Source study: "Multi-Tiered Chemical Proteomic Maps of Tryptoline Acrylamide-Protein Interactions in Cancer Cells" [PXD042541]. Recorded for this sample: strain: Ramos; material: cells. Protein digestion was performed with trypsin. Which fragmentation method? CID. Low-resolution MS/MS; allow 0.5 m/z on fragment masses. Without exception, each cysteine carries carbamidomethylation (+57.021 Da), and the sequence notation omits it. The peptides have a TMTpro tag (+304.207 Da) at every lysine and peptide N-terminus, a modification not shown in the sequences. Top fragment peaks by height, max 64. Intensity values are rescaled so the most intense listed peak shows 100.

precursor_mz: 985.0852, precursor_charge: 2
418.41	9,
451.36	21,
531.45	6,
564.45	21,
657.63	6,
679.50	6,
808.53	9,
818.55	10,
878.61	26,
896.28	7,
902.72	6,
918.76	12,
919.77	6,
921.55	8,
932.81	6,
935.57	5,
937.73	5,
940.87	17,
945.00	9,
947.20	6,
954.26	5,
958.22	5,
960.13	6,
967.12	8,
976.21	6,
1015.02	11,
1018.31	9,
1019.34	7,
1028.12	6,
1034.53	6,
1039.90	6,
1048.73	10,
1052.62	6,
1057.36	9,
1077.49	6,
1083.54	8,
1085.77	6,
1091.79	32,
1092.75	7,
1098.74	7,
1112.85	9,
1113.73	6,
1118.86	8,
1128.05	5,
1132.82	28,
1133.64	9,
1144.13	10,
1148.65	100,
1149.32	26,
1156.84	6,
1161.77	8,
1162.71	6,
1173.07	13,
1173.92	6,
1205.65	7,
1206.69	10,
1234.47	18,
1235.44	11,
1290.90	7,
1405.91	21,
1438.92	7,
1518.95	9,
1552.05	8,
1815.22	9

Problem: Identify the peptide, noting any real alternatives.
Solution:
#1 ILTMDGLIEDIK (0.99)

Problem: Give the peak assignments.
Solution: 1091.79 [y_7] | 878.61 [b_5] | 451.36 [y_1] | 564.45 [y_2] | 1405.91 [b_10] | 1206.69 [y_8] | 1048.73 [b_7] | 808.53 [y_4] | 418.41 [b_1] | 1518.95 [b_11] | 1161.77 [b_8] | 1552.05 [y_11] | 921.55 [y_5] | 1438.92 [y_10] | 1290.90 [b_9] | 1092.75 [y_7 M+1] | 1162.71 [b_8 M+1] | 531.45 [b_2] | 976.21 [parent-H2O^2] | 679.50 [y_3] | 935.57 [b_6]

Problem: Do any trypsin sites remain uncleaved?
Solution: Zero.

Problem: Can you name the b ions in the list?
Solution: b1, b2, b5, b6, b7, b8, b9, b10 and b11.

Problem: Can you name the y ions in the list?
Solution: y1, y2, y3, y4, y5, y7, y8, y10 and y11.

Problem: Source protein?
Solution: Small ribosomal subunit protein bS21m (MRPS21, P82921), residues 29 to 40.